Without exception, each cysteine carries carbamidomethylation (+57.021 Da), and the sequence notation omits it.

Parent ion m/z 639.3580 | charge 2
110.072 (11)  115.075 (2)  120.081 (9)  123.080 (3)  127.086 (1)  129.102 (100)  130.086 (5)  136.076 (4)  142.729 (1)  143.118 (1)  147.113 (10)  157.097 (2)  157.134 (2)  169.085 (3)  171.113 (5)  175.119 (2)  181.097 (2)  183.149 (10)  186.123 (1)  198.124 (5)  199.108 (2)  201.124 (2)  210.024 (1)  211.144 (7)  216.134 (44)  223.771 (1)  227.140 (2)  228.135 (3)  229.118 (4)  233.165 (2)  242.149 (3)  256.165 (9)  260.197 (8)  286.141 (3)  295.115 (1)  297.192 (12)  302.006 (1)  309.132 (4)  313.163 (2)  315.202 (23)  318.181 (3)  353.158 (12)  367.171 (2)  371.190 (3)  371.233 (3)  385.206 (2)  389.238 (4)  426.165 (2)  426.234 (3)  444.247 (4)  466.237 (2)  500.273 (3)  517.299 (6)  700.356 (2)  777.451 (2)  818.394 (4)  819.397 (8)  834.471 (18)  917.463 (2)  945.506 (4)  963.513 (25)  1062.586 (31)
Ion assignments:
* 147.113 = y1
* 260.197 = y2
* 389.238 = y3
* 517.299 = y4
* 777.451 = y6
* 834.471 = y7
* 963.513 = y8
* 1062.586 = y9
* 216.134 = b2
* 315.202 = b3
* 444.247 = b4
* 129.102 = y1-H2O
* 130.086 = y1-NH3
* 371.233 = y3-H2O
* 500.273 = y4-NH3
* 945.506 = y8-H2O
* 198.124 = b2-H2O
* 199.108 = b2-NH3
* 297.192 = b3-H2O
* 426.234 = b4-H2O
* 201.124 = int(VE-CO)
* 229.118 = int(VE)
* 242.149 = int(IQ)
* 286.141 = int(VEG)
* 318.181 = int(GFI)
* 371.190 = int(IQE)
* 120.081 = imm(F)
Candidate peptides:
1) SKVEGFIQELK | confident
Precursor error: -1.0 ppm; Order not shown by the fragments: S1-K2, F6-I7

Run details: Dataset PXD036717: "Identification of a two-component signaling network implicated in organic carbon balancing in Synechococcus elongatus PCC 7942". The sample is from Synechococcus elongatus PCC 7942 = FACHB-805. Peptides were generated by digestion with trypsin. These spectra were measured on Q Exactive. Note that fragments of known charge are reported as if singly charged.